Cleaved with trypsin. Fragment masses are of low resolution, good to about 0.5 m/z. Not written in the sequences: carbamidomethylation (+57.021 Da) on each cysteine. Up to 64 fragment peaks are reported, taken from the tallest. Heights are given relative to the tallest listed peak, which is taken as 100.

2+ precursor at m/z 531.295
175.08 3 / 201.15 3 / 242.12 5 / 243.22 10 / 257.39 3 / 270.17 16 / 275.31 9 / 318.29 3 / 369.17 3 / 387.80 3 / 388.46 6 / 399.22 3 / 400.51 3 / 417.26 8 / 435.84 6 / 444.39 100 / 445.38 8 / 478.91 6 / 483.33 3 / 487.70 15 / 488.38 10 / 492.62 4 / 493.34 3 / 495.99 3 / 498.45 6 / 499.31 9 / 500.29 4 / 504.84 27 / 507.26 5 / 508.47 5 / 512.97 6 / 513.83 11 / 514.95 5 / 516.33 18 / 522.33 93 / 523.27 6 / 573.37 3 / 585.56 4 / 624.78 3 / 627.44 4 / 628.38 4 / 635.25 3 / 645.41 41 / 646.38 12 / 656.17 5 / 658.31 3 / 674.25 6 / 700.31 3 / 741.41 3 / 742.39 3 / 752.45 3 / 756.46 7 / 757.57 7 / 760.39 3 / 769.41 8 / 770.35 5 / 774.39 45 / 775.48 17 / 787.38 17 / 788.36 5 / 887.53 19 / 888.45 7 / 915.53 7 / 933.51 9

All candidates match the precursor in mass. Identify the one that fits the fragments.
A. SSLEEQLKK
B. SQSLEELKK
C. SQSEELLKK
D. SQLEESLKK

A, which is SSLEEQLKK. b and y ions matched to peaks: 14 for A, 7 for B, 6 for C and 6 for D.

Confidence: secure
Ions assigned: 275.31 -> y2, 516.33 -> y4, 645.41 -> y5, 774.39 -> y6, 887.53 -> y7, 444.39 -> y7 2+, 487.70 -> y8 2+, 175.08 -> b2, 417.26 -> b4, 674.25 -> b6, 787.38 -> b7, 915.53 -> b8, 499.31 -> y4-NH3, 627.44 -> y5-H2O, 756.46 -> y6-H2O, 270.17 -> b3-H2O, 399.22 -> b4-H2O, 769.41 -> b7-H2O, 522.33 -> precursor-H2O 2+, 500.29 -> y4-NH3 13C, 646.38 -> y5 13C, 775.48 -> y6 13C, 788.36 -> b7 13C, 888.45 -> y7 13C